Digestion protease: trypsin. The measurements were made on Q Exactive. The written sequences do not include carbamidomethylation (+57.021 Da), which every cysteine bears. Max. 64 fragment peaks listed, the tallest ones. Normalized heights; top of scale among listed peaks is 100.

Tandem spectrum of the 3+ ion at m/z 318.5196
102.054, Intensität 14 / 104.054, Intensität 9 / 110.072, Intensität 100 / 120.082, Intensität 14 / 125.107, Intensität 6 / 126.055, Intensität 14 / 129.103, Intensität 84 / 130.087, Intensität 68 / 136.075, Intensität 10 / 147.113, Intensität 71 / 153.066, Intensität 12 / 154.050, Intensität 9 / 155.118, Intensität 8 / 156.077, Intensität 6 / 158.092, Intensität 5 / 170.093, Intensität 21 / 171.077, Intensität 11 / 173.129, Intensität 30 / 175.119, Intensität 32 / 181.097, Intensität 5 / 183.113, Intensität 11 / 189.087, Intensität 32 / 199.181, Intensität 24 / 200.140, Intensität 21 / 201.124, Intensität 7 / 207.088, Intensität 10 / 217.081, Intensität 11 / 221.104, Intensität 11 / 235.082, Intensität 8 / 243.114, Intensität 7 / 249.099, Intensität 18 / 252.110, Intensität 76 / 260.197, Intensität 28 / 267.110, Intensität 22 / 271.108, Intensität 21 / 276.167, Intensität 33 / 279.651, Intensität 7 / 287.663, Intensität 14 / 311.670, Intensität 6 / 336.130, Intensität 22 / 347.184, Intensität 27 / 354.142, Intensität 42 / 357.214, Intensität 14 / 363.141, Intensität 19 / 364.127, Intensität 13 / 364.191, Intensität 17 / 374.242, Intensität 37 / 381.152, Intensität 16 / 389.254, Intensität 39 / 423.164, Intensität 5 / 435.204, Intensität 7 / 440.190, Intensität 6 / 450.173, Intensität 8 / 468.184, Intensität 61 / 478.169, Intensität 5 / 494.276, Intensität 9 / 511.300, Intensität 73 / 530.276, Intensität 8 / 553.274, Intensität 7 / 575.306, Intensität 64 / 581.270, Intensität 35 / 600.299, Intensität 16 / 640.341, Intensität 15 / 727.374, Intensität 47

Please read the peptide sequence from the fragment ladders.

With m/z 318.5196 and charge 3+, the precursor has a neutral mass of 952.537 Da.

y series, read from the C-terminus, beginning at water plus a proton (19.018):
y1 147.113: +128.095 = K
y2 260.197: +113.084 = L/I
y3 374.242: +114.045 = N
y4 511.300: +137.058 = H
y5 640.341: +129.041 = E
y6 727.374: +87.033 = S
From the final y ion to the whole peptide (MH+): 226.17 = perhaps L/I + L/I

Together the steps give [gap 226.17]SEHNLK, with each open stretch written as its mass. Mass does not tell L from I, so L stands for either.

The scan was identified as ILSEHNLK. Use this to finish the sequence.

226.17: IL, 226.168 by calculation
The whole peptide comes to 952.534 Da, against 952.537 measured.

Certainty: 99%
Ion assignments:
y1	147.113
y2	260.197
y3	374.242
y4	511.300
y5	640.341
y6	727.374
y6++	364.191
y1-H2O	129.103
y1-NH3	130.087
y3-NH3	357.214
y4-NH3	494.276
y5-H2O++	311.670
a2	199.181
internal SEH-H2O	336.130
internal SEH	354.142
internal EHN-H2O	363.141
internal EHN	381.152
internal SEHN	468.184
E immonium	102.054
H immonium	110.072